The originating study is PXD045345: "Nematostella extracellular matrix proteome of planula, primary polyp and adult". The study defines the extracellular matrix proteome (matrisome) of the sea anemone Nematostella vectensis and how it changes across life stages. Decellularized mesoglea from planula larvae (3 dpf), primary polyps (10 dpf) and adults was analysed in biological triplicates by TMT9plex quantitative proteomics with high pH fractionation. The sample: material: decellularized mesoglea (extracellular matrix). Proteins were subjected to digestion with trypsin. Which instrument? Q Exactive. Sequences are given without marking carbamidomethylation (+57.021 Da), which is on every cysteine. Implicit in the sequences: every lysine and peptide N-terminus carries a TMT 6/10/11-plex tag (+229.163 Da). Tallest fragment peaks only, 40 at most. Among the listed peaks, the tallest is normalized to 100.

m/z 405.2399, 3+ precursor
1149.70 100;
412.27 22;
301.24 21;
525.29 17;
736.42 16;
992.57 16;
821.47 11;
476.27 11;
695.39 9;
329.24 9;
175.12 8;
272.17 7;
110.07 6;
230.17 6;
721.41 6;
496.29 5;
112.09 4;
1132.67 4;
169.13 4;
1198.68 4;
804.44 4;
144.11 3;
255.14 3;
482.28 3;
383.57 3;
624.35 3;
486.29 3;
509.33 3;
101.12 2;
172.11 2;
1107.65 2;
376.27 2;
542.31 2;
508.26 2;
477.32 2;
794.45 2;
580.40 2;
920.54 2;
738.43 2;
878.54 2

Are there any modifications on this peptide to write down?
Yes, this peptide carries oxidation on M2.

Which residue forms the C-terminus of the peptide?
It is arginine (R).

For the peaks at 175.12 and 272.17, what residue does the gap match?
Peak-to-peak difference 97.05; matches proline (P), residue mass 97.05.

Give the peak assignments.
175.12 y1 +R; 272.17 y2 +P; 542.31 y4 +NR; 738.43 y6 +PV; 329.24 b1 +V; 476.27 b2 +M[Oxidation]; 255.14 y2-NH3; 525.29 y4-NH3; 624.35 y5-NH3; 721.41 y6-NH3; 821.47 y7-CH4SO; 412.27 b2-CH4SO; 509.33 b3-CH4SO; 878.54 b6-CH4SO; 301.24 a1; 112.09 imm R-NH3; 230.17 whole tag

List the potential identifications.
VM[Oxidation]PVNRPR (prob. 0.99)